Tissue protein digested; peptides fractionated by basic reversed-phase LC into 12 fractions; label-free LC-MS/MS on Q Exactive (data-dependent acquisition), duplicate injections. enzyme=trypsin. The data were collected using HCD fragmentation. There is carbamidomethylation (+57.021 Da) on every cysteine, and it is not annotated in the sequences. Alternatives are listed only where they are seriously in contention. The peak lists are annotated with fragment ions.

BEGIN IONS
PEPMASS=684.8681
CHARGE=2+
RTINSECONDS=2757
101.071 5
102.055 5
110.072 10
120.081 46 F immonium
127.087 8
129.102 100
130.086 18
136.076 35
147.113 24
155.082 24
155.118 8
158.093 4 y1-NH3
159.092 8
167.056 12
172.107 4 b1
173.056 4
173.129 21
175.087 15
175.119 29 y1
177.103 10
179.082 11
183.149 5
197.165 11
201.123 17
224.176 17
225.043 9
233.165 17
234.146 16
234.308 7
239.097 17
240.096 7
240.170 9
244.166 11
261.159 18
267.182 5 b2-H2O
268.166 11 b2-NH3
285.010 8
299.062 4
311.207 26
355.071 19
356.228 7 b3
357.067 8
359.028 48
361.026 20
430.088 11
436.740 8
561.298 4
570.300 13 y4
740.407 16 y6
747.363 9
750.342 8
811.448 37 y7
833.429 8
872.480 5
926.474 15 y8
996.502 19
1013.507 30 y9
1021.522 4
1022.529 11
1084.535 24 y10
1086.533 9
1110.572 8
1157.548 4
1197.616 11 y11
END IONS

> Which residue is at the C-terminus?
R, that is, arginine.

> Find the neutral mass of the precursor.
Multiplying (m/z − 1.00728) by 2 gives a neutral mass of 1367.722 Da.

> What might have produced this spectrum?
(+43.01)-KLASDAGIFFTR 99%

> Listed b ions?
b1 and b3.

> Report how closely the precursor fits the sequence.
Using the theoretical m/z of 684.8672, one obtains an error of +1.4 ppm.